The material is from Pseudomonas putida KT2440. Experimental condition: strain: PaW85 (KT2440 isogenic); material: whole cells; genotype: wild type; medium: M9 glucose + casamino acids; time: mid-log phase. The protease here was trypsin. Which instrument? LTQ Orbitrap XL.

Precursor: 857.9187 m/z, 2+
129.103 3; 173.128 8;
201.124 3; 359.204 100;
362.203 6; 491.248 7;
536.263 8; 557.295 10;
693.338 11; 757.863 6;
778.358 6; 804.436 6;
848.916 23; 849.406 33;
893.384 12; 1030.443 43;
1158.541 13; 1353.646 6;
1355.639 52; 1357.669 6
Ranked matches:
- SLENLKHDASEESQK (near certain)
Calculated mass: 1713.8170 Da
Share of listed intensity explained: 54%
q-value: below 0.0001
Organism: Pseudomonas putida
Precursor neutral mass: 1713.823 Da
Stretches of unproven order: S1-L2, N4-L5, A9-E11, S13-K15
Explained peaks: y3 (362.203), y4 (491.248), y7 (778.358), y8 (893.384), y9 (1030.443), y10 (1158.541), y12 2+ (693.338), y13 2+ (757.863), b2 (201.124), b5 (557.295), b12 (1353.646), y1-H2O (129.103), b7-H2O (804.436), a2 (173.128), p-H2O 2+ (848.916), p-NH3 2+ (849.406)